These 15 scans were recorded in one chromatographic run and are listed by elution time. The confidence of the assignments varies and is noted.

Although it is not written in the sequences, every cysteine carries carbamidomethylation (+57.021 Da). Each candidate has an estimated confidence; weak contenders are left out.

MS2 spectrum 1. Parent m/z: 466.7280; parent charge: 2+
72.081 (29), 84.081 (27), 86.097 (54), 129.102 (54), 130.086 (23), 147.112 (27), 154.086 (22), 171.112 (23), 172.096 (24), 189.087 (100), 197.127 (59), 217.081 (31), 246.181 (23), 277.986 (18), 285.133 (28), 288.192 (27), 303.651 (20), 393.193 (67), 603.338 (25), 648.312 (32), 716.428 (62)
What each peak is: 147.11 -> y1; 246.18 -> y2; 648.31 -> y6; 393.19 -> y7(2+); 285.13 -> b2; 129.10 -> y1-H2O; 130.09 -> y1-NH3; 72.08 -> imm V; 84.08 -> imm K-NH3
Likeliest peptide: FHDGTEVK
Confidence: almost certain

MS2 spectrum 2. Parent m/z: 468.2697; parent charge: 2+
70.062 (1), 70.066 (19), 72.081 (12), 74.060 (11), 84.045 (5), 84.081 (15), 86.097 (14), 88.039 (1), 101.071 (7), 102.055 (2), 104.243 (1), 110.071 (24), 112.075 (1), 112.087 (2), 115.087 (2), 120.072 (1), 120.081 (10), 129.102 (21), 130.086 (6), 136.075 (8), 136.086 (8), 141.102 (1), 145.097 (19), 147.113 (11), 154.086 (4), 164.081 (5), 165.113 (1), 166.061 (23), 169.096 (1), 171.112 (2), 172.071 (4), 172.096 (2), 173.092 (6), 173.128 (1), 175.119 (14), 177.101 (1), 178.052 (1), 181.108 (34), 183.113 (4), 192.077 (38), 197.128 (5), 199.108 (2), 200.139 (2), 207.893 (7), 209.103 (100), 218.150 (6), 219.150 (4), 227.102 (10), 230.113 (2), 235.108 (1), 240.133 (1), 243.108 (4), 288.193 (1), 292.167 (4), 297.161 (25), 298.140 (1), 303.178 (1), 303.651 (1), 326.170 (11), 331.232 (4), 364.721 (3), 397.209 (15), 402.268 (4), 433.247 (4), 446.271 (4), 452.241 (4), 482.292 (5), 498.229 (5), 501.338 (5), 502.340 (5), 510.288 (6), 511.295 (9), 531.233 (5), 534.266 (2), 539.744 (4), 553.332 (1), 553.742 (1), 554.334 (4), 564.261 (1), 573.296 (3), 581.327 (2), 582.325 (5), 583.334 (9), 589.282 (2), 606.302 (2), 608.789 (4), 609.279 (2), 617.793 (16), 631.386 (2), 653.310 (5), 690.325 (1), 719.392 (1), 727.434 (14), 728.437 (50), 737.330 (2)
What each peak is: 147.11 -> y1; 218.15 -> y2; 331.23 -> y3; 402.27 -> y4; 501.34 -> y5; 727.43 -> y7; 209.10 -> b2; 534.27 -> b5; 129.10 -> y1-H2O; 130.09 -> y1-NH3; 200.14 -> y2-H2O; 181.11 -> a2; 326.17 -> internal PEV; 397.21 -> internal PEVA; 510.29 -> internal PEVAL; 581.33 -> internal PEVALA; 70.07 -> imm P; 72.08 -> imm V; 84.05 -> imm E-H2O; 84.08 -> imm K-NH3; 86.10 -> imm L/I; 102.06 -> imm E; 110.07 -> imm H
Likeliest peptide: AHPEVALAK
Confidence: almost certain

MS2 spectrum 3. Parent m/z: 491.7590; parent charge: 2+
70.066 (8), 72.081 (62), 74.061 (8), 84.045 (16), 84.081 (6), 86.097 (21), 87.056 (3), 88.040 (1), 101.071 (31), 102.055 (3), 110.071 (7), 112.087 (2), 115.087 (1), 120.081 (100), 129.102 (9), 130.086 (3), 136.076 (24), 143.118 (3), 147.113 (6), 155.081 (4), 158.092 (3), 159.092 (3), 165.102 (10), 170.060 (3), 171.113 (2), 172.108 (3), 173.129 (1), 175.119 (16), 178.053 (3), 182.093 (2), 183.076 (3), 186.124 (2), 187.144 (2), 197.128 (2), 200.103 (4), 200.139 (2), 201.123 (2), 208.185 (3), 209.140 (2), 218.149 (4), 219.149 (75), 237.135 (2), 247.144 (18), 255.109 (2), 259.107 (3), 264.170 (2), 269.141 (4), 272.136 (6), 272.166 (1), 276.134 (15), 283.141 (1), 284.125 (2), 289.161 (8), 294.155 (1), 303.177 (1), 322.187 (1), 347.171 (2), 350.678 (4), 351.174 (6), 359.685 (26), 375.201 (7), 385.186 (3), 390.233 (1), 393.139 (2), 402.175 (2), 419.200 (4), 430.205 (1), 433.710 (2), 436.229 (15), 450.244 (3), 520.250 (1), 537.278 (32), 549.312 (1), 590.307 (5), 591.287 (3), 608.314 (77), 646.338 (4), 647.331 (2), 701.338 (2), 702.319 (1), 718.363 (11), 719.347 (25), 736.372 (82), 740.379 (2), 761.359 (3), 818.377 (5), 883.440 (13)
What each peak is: 175.12 -> y1; 289.16 -> y2; 436.23 -> y3; 537.28 -> y4; 269.14 -> y4(2+); 608.31 -> y5; 736.37 -> y6; 883.44 -> y7; 247.14 -> b2; 375.20 -> b3; 158.09 -> y1-NH3; 272.14 -> y2-NH3; 419.20 -> y3-NH3; 520.25 -> y4-NH3; 590.31 -> y5-H2O; 591.29 -> y5-NH3; 718.36 -> y6-H2O; 719.35 -> y6-NH3; 359.69 -> y6-H2O(2+); 433.71 -> y7-NH3(2+); 219.15 -> a2; 172.11 -> internal QA-CO; 200.10 -> internal QA; 276.13 -> internal FQ; 347.17 -> internal FQA; 72.08 -> imm V; 74.06 -> imm T; 84.05 -> imm Q-NH3; 87.06 -> imm N; 101.07 -> imm Q; 112.09 -> imm R-NH3; 120.08 -> imm F
Likeliest peptide: VFQATFNR
Confidence: almost certain

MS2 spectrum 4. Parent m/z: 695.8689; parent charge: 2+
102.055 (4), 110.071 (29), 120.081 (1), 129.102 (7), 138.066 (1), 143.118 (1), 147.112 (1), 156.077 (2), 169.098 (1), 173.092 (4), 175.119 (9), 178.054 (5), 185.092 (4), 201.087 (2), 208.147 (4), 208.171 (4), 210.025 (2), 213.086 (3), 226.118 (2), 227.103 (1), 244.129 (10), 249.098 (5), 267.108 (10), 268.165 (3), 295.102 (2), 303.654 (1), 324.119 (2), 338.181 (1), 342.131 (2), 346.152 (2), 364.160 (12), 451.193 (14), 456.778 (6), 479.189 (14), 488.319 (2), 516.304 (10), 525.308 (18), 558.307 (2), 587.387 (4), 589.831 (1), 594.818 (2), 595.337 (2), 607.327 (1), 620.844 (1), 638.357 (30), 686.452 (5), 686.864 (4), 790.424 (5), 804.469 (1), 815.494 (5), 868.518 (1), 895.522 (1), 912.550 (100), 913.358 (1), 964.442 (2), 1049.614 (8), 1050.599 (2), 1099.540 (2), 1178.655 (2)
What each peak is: 175.12 -> y1; 488.32 -> y4; 587.39 -> y5; 686.45 -> y6; 815.49 -> y7; 912.55 -> y8; 456.78 -> y8(2+); 1049.61 -> y9; 525.31 -> y9(2+); 1178.66 -> y10; 589.83 -> y10(2+); 638.36 -> y11(2+); 213.09 -> b2; 342.13 -> b3; 479.19 -> b4; 895.52 -> y8-NH3; 516.30 -> y9-H2O(2+); 324.12 -> b3-H2O; 1099.54 -> b10-H2O; 185.09 -> a2; 451.19 -> a4; 686.86 -> precursor-H2O(2+); 227.10 -> internal PE; 249.10 -> internal EH-H2O; 267.11 -> internal EH; 346.15 -> internal PEH-H2O; 364.16 -> internal PEH; 102.06 -> imm E; 110.07 -> imm H
Likeliest peptide: DPEHPEVVLTVR
Confidence: almost certain

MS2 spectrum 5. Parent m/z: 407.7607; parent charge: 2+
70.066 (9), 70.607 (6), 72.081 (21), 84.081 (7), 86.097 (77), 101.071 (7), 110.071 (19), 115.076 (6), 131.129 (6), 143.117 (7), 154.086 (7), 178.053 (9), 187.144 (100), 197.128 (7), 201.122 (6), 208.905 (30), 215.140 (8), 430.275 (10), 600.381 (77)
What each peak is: 430.28 -> y4; 600.38 -> y6; 215.14 -> b2; 197.13 -> b2-H2O; 187.14 -> a2; 86.10 -> imm L/I
Likeliest peptide: TIGLALAR
Confidence: more likely than not

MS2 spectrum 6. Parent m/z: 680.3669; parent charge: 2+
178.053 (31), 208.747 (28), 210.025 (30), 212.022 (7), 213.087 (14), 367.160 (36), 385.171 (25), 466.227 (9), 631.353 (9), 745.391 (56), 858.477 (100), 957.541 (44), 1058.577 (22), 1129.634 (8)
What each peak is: 631.35 -> y6; 745.39 -> y7; 858.48 -> y8; 957.54 -> y9; 1058.58 -> y10; 1129.63 -> y11; 213.09 -> b2-H2O; 385.17 -> b4-H2O
Likeliest peptide: ETATVLNSLNAAR
Confidence: almost certain

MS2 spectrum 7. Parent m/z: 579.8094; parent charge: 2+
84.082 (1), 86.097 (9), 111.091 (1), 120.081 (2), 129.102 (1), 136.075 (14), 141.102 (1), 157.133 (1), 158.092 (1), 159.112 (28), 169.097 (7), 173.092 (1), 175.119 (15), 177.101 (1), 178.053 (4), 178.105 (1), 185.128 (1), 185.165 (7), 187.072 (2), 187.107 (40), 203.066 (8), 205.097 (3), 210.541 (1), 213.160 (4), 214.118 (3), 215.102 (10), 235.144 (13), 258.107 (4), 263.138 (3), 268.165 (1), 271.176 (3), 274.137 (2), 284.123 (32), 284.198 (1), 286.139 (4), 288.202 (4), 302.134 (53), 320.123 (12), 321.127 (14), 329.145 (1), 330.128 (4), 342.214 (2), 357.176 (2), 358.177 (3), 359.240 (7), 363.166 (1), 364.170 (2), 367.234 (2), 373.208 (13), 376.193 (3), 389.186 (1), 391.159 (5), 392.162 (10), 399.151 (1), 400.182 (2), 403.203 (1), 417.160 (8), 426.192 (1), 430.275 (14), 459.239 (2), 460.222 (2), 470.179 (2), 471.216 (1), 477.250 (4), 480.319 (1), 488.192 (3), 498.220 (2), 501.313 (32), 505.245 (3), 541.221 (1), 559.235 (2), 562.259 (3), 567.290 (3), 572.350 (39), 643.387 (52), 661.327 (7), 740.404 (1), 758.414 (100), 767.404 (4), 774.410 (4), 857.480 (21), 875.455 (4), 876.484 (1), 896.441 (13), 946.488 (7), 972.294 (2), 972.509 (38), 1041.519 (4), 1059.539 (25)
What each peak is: 175.12 -> y1; 288.20 -> y2; 359.24 -> y3; 430.28 -> y4; 501.31 -> y5; 572.35 -> y6; 643.39 -> y7; 758.41 -> y8; 857.48 -> y9; 972.51 -> y10; 1059.54 -> y11; 187.11 -> b2; 302.13 -> b3; 158.09 -> y1-NH3; 271.18 -> y2-NH3; 342.21 -> y3-NH3; 740.40 -> y8-H2O; 169.10 -> b2-H2O; 284.12 -> b3-H2O; 498.22 -> b5-H2O; 159.11 -> a2; 274.14 -> a3; 157.13 -> internal AL-CO; 185.13 -> internal AL; 187.07 -> internal DA; 203.07 -> internal SD; 214.12 -> internal AAA; 215.10 -> internal DV; 258.11 -> internal DAA; 286.14 -> internal VDA; 329.15 -> internal DAAA; 330.13 -> internal DVD; 357.18 -> internal VDAA; 417.16 -> internal SDVD; 86.10 -> imm L/I
Likeliest peptide: VSDVDAAAAALR
Confidence: almost certain

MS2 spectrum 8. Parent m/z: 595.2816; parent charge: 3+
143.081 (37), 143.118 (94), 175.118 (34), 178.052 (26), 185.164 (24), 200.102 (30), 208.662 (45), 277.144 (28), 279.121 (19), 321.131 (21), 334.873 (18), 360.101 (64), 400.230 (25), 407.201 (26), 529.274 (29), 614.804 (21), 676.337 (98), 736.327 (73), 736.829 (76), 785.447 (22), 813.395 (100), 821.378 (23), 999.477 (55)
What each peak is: 175.12 -> y1; 400.23 -> y4; 529.27 -> y5; 676.34 -> y6; 813.40 -> y7; 407.20 -> y7(2+); 999.48 -> y8; 736.33 -> y12(2+); 821.38 -> y14(2+); 143.08 -> b2; 200.10 -> b3; 360.10 -> internal DED; 736.83 -> y12(2+) iso1
Likeliest peptide: AAGIDEDLWHFEGPAR
Confidence: highly likely

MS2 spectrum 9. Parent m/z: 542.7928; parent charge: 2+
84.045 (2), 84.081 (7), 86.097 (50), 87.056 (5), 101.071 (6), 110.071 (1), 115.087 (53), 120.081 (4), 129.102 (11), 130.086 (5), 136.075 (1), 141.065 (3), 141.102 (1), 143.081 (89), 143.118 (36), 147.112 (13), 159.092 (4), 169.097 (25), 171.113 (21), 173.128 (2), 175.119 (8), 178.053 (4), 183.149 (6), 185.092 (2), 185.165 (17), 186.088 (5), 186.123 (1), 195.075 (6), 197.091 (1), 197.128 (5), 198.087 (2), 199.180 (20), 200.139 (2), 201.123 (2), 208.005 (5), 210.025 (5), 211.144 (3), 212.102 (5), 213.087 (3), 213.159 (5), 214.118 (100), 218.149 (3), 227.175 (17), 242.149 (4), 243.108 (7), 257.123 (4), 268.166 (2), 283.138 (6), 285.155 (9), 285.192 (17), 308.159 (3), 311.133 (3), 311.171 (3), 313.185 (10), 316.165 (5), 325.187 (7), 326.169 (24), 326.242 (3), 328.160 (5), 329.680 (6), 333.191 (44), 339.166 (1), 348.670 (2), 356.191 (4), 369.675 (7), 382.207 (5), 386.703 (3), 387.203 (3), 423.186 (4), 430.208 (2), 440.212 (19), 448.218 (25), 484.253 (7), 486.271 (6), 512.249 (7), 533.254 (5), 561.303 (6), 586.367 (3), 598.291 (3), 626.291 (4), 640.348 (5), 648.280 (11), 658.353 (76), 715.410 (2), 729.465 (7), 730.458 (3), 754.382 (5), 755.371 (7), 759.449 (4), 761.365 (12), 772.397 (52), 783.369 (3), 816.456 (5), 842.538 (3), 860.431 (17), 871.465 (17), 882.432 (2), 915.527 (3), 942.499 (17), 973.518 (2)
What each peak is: 147.11 -> y1; 333.19 -> y2; 448.22 -> y3; 561.30 -> y4; 658.35 -> y5; 329.68 -> y5(2+); 772.40 -> y6; 386.70 -> y6(2+); 871.47 -> y7; 942.50 -> y8; 143.08 -> b2; 214.12 -> b3; 313.19 -> b4; 129.10 -> y1-H2O; 130.09 -> y1-NH3; 316.17 -> y2-NH3; 430.21 -> y3-H2O; 640.35 -> y5-H2O; 754.38 -> y6-H2O; 755.37 -> y6-NH3; 115.09 -> a2; 186.12 -> a3; 285.19 -> a4; 183.15 -> internal PI-CO; 211.14 -> internal PI; 212.10 -> internal NP; 242.15 -> internal AAV; 285.16 -> internal AVN; 311.17 -> internal VNP; 325.19 -> internal NPI; 326.17 -> internal PID; 356.19 -> internal AAVN; 382.21 -> internal AVNP; 440.21 -> internal NPID; 512.25 -> internal PIDW; 84.08 -> imm K-NH3; 86.10 -> imm L/I; 87.06 -> imm N; 159.09 -> imm W
Likeliest peptide: AAAVNPIDWK
Confidence: almost certain
Apparently also in the isolation window: AVVTEIGAGLR (2+), giving 171.11 -> b2; 175.12 -> y1; 586.37 -> y6; 715.41 -> y7; 816.46 -> y8; 915.53 -> y9

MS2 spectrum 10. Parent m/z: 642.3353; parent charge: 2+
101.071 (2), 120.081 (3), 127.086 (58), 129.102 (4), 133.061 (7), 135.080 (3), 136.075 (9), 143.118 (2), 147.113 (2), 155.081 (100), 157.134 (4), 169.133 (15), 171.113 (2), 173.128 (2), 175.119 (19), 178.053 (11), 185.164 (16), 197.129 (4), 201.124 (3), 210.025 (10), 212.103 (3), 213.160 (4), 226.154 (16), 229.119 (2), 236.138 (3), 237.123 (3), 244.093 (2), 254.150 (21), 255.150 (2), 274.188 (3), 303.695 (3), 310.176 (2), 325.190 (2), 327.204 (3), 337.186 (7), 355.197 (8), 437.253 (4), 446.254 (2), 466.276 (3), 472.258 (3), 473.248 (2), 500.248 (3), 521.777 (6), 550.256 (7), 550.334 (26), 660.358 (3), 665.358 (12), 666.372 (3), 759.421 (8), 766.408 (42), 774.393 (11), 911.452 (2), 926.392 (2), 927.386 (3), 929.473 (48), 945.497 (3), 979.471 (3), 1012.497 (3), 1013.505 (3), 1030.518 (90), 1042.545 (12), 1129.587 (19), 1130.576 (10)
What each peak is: 175.12 -> y1; 274.19 -> y2; 437.25 -> y3; 550.33 -> y4; 665.36 -> y5; 766.41 -> y6; 929.47 -> y7; 1030.52 -> y8; 1129.59 -> y9; 155.08 -> b2; 254.15 -> b3; 355.20 -> b4; 236.14 -> b3-H2O; 337.19 -> b4-H2O; 500.25 -> b5-H2O; 127.09 -> a2; 226.15 -> a3; 327.20 -> a4; 169.13 -> internal PV-CO; 173.13 -> internal VT-CO; 197.13 -> internal PV; 201.12 -> internal VT; 229.12 -> internal DL; 136.08 -> imm Y
Likeliest peptide: GPVTYTDLYVR
Confidence: almost certain

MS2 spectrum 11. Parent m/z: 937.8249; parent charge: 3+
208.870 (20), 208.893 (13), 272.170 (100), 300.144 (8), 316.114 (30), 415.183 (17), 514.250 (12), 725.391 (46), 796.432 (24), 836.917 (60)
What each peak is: 272.17 -> y2; 725.39 -> y7; 796.43 -> y8; 316.11 -> b3; 415.18 -> b4; 514.25 -> b5
Likeliest peptide: DAEVVVLDKLTYAGNEANLAPVAADPR
Confidence: about even

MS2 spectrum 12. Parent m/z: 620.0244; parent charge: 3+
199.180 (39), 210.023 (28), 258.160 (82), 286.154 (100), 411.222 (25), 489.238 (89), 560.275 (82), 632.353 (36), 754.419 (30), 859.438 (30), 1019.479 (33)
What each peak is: 754.42 -> y7; 632.35 -> y12(2+); 286.15 -> b2; 258.16 -> a2; 411.22 -> internal PAEL
Likeliest peptide: WVLPVPAELVALASQHK
Confidence: about even

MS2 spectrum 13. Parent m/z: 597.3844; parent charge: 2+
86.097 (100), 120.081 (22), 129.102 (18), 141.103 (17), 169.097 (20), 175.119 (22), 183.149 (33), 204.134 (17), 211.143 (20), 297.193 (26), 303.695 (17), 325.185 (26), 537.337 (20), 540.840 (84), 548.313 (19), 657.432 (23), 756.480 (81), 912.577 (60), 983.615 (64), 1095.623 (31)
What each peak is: 204.13 -> y2; 657.43 -> y7; 912.58 -> y10; 983.62 -> y11; 540.84 -> y12(2+); 211.14 -> b2; 537.34 -> b6; 129.10 -> y1-H2O; 183.15 -> a2; 141.10 -> internal PA-CO; 169.10 -> internal PA; 325.19 -> internal PAGV; 86.10 -> imm L/I
Likeliest peptide: LPAGVVLAVGLGK
Confidence: highly likely

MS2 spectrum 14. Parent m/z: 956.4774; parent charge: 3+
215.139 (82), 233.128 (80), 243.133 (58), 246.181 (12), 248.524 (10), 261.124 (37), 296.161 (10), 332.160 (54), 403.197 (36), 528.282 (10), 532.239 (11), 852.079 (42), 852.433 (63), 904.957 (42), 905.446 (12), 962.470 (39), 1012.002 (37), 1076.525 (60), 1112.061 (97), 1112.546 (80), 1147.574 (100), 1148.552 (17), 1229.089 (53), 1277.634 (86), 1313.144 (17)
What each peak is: 246.18 -> y2; 904.96 -> y15(2+); 962.47 -> y16(2+); 1012.00 -> y17(2+); 1076.53 -> y18(2+); 1112.06 -> y19(2+); 1147.57 -> y20(2+); 1229.09 -> y21(2+); 1277.63 -> y22(2+); 1313.14 -> y23(2+); 243.13 -> b2; 296.16 -> b3-H2O; 215.14 -> a2; 233.13 -> internal PY-CO; 261.12 -> internal PY; 332.16 -> internal APY; 403.20 -> internal APYA; 532.24 -> internal PYAAE
Likeliest peptide: EIAPYAAEVDENERYPIEAYNALVK
Confidence: highly likely

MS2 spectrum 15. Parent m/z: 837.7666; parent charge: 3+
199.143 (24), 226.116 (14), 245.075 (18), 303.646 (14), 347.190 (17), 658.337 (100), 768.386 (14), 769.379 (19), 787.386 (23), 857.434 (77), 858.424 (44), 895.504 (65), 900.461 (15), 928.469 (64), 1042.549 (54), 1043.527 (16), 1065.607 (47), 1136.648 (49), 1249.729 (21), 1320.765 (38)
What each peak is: 347.19 -> y3; 658.34 -> y6; 857.43 -> y8; 928.47 -> y9; 199.14 -> b2; 787.39 -> b8; 900.46 -> b9; 768.39 -> y7-H2O; 226.12 -> internal QP; 245.08 -> internal DE
Likeliest peptide: VVSDDSALLAAIDEALAAQPDVAEK
Confidence: highly likely

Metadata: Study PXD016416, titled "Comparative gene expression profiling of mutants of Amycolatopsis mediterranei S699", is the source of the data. Taxon: Amycolatopsis mediterranei S699. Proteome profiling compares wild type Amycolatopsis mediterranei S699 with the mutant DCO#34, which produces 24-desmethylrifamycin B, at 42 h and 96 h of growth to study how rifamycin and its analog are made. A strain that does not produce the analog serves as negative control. Sample details: material: cells. Proteins were subjected to digestion with trypsin. These spectra were measured on Q Exactive.